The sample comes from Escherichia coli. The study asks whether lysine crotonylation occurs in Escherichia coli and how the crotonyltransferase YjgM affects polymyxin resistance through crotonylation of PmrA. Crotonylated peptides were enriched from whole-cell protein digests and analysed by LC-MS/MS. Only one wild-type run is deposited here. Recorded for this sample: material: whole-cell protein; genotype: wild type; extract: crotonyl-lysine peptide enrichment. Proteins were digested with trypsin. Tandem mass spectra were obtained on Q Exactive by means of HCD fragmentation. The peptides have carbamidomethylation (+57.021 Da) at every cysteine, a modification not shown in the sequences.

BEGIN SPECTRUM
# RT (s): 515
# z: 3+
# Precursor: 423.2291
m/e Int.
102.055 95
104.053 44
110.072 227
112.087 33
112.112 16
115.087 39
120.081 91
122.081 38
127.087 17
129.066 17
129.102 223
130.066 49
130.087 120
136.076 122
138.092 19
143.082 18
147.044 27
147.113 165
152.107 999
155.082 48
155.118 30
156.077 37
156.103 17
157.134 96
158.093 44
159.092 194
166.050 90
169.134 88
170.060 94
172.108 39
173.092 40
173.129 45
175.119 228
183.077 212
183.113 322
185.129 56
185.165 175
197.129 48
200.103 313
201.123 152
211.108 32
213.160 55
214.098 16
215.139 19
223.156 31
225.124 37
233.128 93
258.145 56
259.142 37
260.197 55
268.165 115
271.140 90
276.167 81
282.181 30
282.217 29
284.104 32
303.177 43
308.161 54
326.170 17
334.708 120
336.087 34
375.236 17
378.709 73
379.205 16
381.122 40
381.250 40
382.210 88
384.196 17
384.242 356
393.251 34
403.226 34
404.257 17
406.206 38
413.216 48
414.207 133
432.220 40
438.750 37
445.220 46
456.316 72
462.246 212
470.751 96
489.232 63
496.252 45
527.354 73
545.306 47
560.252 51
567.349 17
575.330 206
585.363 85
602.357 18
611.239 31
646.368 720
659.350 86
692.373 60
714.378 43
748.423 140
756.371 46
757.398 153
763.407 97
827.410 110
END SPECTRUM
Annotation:
147.113 y1 +K
413.216 y3 +HE
560.252 y4 +M(ox)
756.371 y5 +K(cr)
827.410 y6 +A
414.207 y6(2+)
470.751 y7(2+) +L
129.102 y1-H2O
130.087 y1-NH3
258.145 y2-H2O
130.066 y2-NH3(2+)
496.252 y4-CH4SO
692.373 y5-CH4SO
763.407 y6-CH4SO
382.210 y6-CH4SO(2+)
438.750 y7-CH4SO(2+)
211.108 b2-H2O
102.055 a1
201.123 a2
104.053 immonium M
110.072 immonium H
Top candidate: EVVLAK(cr)M(ox)HEK
Confidence in the match: very high
Error: +1.0 ppm; Share of listed intensity explained: 21%; Bonds covered: 6 of 9; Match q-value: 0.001; Source protein: Inosine-5'-monophosphate dehydrogenase (guaB, P0ADG8); Residues: 169-178; Residues whose order the peaks leave open: E1-V3, H8-E9